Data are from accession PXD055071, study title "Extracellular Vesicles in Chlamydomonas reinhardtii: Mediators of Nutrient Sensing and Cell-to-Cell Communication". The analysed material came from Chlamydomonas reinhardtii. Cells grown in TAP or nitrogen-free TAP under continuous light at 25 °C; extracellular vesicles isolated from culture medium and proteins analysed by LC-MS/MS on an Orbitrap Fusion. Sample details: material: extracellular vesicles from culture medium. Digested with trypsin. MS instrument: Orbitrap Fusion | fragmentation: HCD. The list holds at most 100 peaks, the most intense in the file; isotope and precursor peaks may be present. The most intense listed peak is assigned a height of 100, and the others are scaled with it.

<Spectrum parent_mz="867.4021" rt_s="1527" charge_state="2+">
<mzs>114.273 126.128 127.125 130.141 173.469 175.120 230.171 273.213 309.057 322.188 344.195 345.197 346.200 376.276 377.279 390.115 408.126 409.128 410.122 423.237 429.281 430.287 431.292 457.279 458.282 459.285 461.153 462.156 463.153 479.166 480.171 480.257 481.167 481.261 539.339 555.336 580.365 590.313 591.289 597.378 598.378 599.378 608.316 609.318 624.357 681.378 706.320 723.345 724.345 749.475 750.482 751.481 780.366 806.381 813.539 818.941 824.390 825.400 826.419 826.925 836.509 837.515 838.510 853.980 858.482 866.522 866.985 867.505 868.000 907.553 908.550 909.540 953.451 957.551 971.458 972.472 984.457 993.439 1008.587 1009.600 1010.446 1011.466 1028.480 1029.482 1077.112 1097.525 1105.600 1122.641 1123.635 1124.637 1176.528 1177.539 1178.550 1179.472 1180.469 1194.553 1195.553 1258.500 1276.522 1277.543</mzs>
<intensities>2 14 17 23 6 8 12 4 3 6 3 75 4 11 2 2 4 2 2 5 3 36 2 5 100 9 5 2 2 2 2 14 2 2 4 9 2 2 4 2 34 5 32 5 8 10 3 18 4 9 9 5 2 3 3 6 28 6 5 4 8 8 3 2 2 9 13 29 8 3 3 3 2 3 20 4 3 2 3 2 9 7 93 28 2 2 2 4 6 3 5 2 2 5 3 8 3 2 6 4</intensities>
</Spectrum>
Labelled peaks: 175.120 y1 +R | 322.188 y2 +F | 423.237 y3 +T | 480.257 y4 +G | 608.316 y5 +Q | 723.345 y6 +D | 824.390 y7 +T | 971.458 y8 +F | 1028.480 y9 +G | 1179.472 y10 +C(+47.98) | 1276.522 y11 +P | 345.197 b1 +(+229.16)-D | 458.282 b2 +L | 555.336 b3 +P | 1011.466 b7 | 591.289 y5-NH3 | 806.381 y7-H2O | 953.451 y8-H2O | 430.287 a2 | 230.171 cleaved tag | 126.128 tag reporter | 127.125 tag reporter | 130.141 tag reporter | 346.200 b1 iso1 | 431.292 a2 iso1 | 459.285 b2 iso1 | 481.261 y4 iso1 | 609.318 y5 iso1 | 724.345 y6 iso1 | 825.400 y7 iso1 | 1029.482 y9 iso1 | 1180.469 y10 iso1
Best candidate: (+229.16)-DLPC(+47.98)GFTDQGTFR - 0.90
PTMs: a TMT 6/10/11-plex tag on the N-terminus and trioxidation on C4 | Theoretical neutral mass: 1732.7929 Da | Backbone bonds with an ion: 12 of 12 | From protein: FAS1 domain-containing protein (CHLRE_12g492700v5, A0A2K3D1W1) | Taxon: Chlamydomonas reinhardtii | Precursor neutral mass: 1732.790 Da | Residues the ladder does not order: none